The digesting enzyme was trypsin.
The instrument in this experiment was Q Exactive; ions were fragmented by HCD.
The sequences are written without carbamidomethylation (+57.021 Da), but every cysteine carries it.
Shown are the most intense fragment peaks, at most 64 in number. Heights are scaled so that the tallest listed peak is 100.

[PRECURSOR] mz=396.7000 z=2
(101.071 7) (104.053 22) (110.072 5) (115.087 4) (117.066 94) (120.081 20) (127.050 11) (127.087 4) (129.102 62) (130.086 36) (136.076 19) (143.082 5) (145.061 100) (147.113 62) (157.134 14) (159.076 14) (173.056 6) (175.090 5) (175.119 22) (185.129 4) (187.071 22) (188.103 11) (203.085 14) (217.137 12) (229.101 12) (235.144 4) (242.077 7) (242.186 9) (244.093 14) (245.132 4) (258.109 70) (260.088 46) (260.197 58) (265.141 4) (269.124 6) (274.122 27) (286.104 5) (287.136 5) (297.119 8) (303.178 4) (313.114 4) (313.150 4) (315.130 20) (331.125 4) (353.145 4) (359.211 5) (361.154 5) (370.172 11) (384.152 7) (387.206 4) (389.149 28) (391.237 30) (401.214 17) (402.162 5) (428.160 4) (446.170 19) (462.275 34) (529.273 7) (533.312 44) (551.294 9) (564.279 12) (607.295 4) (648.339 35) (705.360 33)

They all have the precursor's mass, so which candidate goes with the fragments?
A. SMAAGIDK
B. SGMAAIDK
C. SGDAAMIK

C

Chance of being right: 99%
Ions assigned: {"immonium M": 104.053, "int. AA-CO": 115.087, "a2": 117.066, "b2-H2O": 127.050, "y1-H2O": 129.102, "y1-NH3": 130.086, "int. AA": 143.082, "b2": 145.061, "y1": 147.113, "int. DA-CO": 159.076, "int. GD": 173.056, "int. AM-CO": 175.090, "int. DA": 187.071, "int. AM": 203.085, "int. MI-CO": 217.137, "b3-H2O": 242.077, "y2-H2O": 242.186, "int. GDA": 244.093, "int. MI": 245.132, "int. DAA": 258.109, "b3": 260.088, "y2": 260.197, "int. AAM": 274.122, "b4-H2O": 313.114, "int. GDAA": 315.130, "b4": 331.125, "b5-H2O": 384.152, "int. AAMI": 387.206, "int. DAAM": 389.149, "y3": 391.237, "b5": 402.162, "y4": 462.275, "y5": 533.312, "y6": 648.339, "y7": 705.360}